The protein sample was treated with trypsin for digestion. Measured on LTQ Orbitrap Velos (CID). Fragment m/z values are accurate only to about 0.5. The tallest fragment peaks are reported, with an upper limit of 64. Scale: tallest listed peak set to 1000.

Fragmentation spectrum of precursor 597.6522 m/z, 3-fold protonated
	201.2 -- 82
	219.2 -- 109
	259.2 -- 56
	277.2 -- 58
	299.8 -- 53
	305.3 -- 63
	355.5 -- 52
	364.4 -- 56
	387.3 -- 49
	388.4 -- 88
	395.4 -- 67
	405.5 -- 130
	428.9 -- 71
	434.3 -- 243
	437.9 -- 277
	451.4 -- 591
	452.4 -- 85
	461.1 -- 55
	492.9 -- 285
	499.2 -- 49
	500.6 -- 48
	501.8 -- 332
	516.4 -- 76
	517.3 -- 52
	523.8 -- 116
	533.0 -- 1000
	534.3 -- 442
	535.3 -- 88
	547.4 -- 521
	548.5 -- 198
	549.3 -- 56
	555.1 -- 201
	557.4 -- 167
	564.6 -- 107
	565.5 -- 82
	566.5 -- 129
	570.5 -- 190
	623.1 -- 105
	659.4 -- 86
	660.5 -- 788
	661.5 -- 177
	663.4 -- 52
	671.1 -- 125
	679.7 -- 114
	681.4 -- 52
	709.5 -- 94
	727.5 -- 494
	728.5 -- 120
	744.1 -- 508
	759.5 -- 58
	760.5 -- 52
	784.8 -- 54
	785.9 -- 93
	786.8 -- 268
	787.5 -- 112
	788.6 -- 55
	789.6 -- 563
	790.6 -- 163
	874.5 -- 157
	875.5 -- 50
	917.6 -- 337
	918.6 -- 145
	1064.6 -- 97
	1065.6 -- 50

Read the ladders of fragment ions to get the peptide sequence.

A precursor at m/z 597.6522 with charge 3+ means a neutral mass of 1789.935 Da.

y series, C-terminal end first, starting from the mass of water plus a proton (19.018):
y1 451.4: +432.4 = K(+304.21)
y3 727.5: +276.1 = a gap that may be E + F, or E + M(+15.99), or L/I + Y (this step gives no order)
y4 874.5: +147.0 = a mass that would fit F, or M(+15.99)
How far from the last y ion to MH+? 916.4 = a gap (residues unknown)

The b ions, taken from the N-terminus, build up from a proton (1.007):
b1 434.3: +433.3 = E with the terminal +304.21
b2 547.4: +113.1 = L/I
b3 660.5: +113.1 = L/I
b4 789.6: +129.1 = E
b5 917.6: +128.0 = Q
b6 1064.6: +147.0 = a mass that would fit F, or M(+15.99)
Beyond the last b ion, up to the whole peptide (MH+, less water): 708.3 = a gap (residues unknown)

These singly charged ions give only part of the sequence: (+304.21)-ELLEQ[147.0 Da][276.1 Da]K(+304.21). Each L may be isoleucine.

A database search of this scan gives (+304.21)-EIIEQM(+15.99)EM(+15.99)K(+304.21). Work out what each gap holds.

147.0: M(+15.99), 147.035 by calculation
276.1: EM(+15.99), 276.078 by calculation
Its calculated mass is 1789.942 Da, and the precursor gives 1789.935.

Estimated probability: 0.99
Peak assignments:
299.8	y2^2
364.4	y3^2
395.4	b4^2
428.9	y4-H2O^2
434.3	b1
437.9	y4^2
451.4	y1
452.4	y1 13C
492.9	y5-H2O^2
501.8	y5^2
533.0	b6^2
547.4	b2
548.5	b2 13C
557.4	y6-H2O^2
566.5	y6^2
623.1	y7^2
660.5	b3
661.5	b3 13C
671.1	b8^2
679.7	y8^2
709.5	y3-H2O
727.5	y3
728.5	y3 13C
789.6	b4
790.6	b4 13C
874.5	y4
875.5	y4 13C
917.6	b5
918.6	b5 13C
1064.6	b6
1065.6	b6 13C